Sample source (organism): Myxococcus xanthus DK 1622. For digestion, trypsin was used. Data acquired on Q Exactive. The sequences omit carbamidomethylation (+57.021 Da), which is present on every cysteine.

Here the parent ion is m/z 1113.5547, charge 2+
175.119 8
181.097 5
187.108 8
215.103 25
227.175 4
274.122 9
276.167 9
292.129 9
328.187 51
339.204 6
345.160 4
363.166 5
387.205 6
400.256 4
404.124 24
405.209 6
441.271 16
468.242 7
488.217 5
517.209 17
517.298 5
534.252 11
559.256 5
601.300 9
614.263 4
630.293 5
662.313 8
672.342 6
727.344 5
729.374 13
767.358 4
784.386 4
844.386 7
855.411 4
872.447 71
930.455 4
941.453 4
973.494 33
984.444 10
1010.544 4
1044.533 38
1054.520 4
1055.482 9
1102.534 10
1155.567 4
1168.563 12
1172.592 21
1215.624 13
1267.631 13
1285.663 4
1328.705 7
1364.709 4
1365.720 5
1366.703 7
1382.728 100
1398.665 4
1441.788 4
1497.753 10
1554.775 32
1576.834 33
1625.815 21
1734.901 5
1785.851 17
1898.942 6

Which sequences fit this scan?
DVILCAGDPLQATPLQEETR
Conf.: 0.99

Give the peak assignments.
175.119 y1 | 276.167 y2 | 405.209 y3 | 534.252 y4 | 662.313 y5 | 872.447 y7 | 973.494 y8 | 1044.533 y9 | 1172.592 y10 | 1382.728 y12 | 1497.753 y13 | 1554.775 y14 | 1625.815 y15 | 1785.851 y16 | 1898.942 y17 | 215.103 b2 | 328.187 b3 | 441.271 b4 | 601.300 b5 | 672.342 b6 | 844.386 b8 | 1054.520 b10 | 1155.567 y10-NH3 | 1364.709 y12-H2O | 187.108 a2 | 227.175 int(IL) | 274.122 int(LC) | 339.204 int(PLQ) | 345.160 int(LCA) | 387.205 int(ILC) | 404.124 int(CAGD) | 468.242 int(PLQE) | 1365.720 y12-H2O 13C
Probably co-isolated: YQAEGTPLVVLAGAEYGTGSSR, 2+, precursor 1113.56. Ions: 292.129 b2 | 363.166 b3 | 984.444 y10 | 1055.482 y11 | 1168.563 y12 | 1267.631 y13 | 1366.703 y14 | 1576.834 y16 | 1734.901 y18